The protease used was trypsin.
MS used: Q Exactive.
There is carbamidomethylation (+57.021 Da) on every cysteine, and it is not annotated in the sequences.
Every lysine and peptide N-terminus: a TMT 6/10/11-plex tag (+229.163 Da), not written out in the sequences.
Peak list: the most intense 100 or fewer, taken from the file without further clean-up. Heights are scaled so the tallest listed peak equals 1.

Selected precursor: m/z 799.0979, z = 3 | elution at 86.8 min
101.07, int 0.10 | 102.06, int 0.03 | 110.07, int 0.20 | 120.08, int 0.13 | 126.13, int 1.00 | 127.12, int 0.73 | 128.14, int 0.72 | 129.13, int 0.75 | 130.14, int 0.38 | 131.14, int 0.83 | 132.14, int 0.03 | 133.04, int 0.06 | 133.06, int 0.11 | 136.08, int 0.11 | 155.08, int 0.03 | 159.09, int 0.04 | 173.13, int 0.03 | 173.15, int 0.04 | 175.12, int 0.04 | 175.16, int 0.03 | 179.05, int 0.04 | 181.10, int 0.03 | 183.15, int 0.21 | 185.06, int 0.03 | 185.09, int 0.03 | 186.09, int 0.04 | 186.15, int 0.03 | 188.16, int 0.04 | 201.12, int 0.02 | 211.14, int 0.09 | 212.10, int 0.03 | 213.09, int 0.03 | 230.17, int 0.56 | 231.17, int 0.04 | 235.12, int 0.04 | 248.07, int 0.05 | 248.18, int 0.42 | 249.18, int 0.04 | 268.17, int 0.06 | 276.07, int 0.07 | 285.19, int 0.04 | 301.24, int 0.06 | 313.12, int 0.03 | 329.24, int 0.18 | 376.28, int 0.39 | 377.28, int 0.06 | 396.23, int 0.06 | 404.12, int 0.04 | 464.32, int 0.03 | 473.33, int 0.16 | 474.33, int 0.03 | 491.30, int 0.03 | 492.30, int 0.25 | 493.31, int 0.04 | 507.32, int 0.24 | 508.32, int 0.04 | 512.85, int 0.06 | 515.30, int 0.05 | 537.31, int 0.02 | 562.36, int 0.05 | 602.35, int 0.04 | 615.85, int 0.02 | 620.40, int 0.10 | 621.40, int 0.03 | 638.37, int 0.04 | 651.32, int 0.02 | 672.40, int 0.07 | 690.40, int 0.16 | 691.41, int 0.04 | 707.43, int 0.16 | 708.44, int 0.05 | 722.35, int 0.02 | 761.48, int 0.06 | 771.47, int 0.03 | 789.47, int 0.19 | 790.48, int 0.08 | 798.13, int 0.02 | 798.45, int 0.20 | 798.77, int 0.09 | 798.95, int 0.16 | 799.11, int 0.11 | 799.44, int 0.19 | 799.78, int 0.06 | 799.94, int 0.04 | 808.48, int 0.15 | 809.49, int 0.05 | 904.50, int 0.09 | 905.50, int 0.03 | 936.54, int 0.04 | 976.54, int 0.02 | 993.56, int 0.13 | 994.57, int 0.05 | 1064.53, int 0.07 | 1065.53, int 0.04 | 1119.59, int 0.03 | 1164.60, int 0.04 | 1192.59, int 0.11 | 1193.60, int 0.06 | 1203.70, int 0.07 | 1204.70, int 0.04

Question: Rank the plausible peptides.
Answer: VYPTVN[Deamidated]CQPLGQTSLMK (confidence 99%)

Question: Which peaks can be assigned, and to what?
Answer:
- immonium Q, 101.07
- tag reporter, 126.13
- tag reporter, 127.12
- tag reporter, 128.14
- tag reporter, 129.13
- tag reporter, 130.14
- tag reporter, 131.14
- tag reporter 13C, 132.14
- immonium C(cam), 133.04
- immonium Y, 136.08
- internal TV-CO, 173.13
- internal PL-CO, 183.15
- internal GQ, 186.09
- internal TV, 201.12
- internal PL, 211.14
- whole tag, 230.17
- whole tag 13C, 231.17
- internal N[Deamidated]C-CO, 248.07
- internal PLG, 268.17
- internal N[Deamidated]C, 276.07
- a1, 301.24
- b1, 329.24
- y1, 376.28
- y1 13C, 377.28
- internal QPLG, 396.23
- internal N[Deamidated]CQ, 404.12
- b2, 492.30
- b2 13C, 493.31
- y2, 507.32
- y2 13C, 508.32
- y9++, 602.35
- y3, 620.40
- y3 13C, 621.40
- b4-H2O, 672.40
- b4, 690.40
- b4 13C, 691.41
- y4, 707.43
- y4 13C, 708.44
- a5, 761.48
- b5-H2O, 771.47
- b5, 789.47
- b5 13C, 790.48
- y5, 808.48
- y5 13C, 809.49
- b6, 904.50
- b6 13C, 905.50
- y6, 936.54
- y7-NH3, 976.54
- y7, 993.56
- y7 13C, 994.57
- b7, 1064.53
- b7 13C, 1065.53
- a8, 1164.60
- b8, 1192.59
- b8 13C, 1193.60
- y9, 1203.70
- y9 13C, 1204.70

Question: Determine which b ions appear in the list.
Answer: b1, b2, b4, b5, b6, b7 and b8.